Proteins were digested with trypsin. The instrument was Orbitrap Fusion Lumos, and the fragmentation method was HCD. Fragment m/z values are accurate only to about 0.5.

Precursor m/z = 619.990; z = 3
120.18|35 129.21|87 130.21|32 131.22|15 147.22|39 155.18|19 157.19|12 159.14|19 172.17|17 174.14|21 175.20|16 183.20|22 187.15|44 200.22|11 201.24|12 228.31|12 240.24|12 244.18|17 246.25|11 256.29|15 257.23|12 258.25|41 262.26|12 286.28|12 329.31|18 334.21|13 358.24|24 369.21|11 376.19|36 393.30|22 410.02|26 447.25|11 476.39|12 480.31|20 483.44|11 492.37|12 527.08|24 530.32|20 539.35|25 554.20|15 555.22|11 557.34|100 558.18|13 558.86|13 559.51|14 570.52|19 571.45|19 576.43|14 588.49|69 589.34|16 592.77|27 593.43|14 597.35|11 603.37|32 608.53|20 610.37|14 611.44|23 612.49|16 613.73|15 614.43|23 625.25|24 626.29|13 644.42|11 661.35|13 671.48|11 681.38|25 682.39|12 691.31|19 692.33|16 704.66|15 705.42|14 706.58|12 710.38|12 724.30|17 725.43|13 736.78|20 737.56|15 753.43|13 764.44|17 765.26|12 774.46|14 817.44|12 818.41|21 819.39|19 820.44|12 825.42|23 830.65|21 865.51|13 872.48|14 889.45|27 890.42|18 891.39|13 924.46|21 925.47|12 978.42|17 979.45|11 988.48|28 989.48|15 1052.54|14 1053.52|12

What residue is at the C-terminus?
Lysine, K.

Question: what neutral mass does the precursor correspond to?
1856.948 Da; that is (m/z − 1.00728) times 3.

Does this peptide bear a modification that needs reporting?
Yes. What should be reported: oxidation on M16.

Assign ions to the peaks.
147.22 → y1+
661.35 → y5+
774.46 → y6+
889.45 → y7+
988.48 → y8+
558.86 → y9++
608.53 → y10++
865.51 → y16++
200.22 → b2+
625.25 → b7-H2O+
172.17 → a2+
129.21 → y1-H2O+ or b3++
626.29 → b7-H2O+ 13C
890.42 → y7+ 13C
989.48 → y8+ 13C

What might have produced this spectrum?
{"QAGEGEAVKVDLNRPM(ox)K": "confident"}